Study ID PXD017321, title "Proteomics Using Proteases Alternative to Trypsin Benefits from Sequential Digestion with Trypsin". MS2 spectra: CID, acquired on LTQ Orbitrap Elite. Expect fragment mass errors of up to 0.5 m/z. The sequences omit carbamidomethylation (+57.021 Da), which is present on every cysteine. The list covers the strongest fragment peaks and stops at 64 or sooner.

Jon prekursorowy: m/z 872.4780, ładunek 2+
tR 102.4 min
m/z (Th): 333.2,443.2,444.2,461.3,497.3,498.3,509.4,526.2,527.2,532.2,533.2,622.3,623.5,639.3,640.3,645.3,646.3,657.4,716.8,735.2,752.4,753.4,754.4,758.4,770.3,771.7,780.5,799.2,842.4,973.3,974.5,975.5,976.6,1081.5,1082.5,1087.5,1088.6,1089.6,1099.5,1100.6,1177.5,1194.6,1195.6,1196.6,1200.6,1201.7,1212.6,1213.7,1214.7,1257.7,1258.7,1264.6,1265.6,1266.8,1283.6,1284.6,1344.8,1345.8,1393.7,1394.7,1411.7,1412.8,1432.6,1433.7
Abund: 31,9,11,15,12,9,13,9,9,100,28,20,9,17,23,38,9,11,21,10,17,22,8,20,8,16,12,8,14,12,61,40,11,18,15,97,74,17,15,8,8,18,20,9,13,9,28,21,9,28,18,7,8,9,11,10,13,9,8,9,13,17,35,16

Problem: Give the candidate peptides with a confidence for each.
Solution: ALTNSGIIDTLIAQGKE [near certain]

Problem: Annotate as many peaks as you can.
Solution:
- y3, 333.2
- y4-NH3, 444.2
- y4, 461.3
- b6-H2O, 526.2
- y5, 532.2
- y5 M+1, 533.2
- b7-H2O, 639.3
- b7-NH3, 640.3
- y6, 645.3
- y6 M+1, 646.3
- b7, 657.4
- b8-H2O, 752.4
- b8-NH3, 753.4
- b8-NH3 M+1, 754.4
- y7, 758.4
- b8, 770.3
- y15 2+, 780.5
- y8-NH3, 842.4
- y9, 974.5
- y9 M+1, 975.5
- b11-H2O, 1081.5
- y10, 1087.5
- y10 M+1, 1088.6
- b11, 1099.5
- b11 M+1, 1100.6
- b12-H2O, 1194.6
- b12-NH3, 1195.6
- b12-NH3 M+1, 1196.6
- y11, 1200.6
- y11 M+1, 1201.7
- b12, 1212.6
- b12 M+1, 1213.7
- y12, 1257.7
- y12 M+1, 1258.7
- b13-H2O, 1265.6
- b13, 1283.6
- b13 M+1, 1284.6
- y13, 1344.8
- y13 M+1, 1345.8
- b14-H2O, 1393.7
- b14-NH3, 1394.7
- b14, 1411.7

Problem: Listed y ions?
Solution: y3, y4, y5, y6, y7, y9, y10, y11, y12, y13 and y15.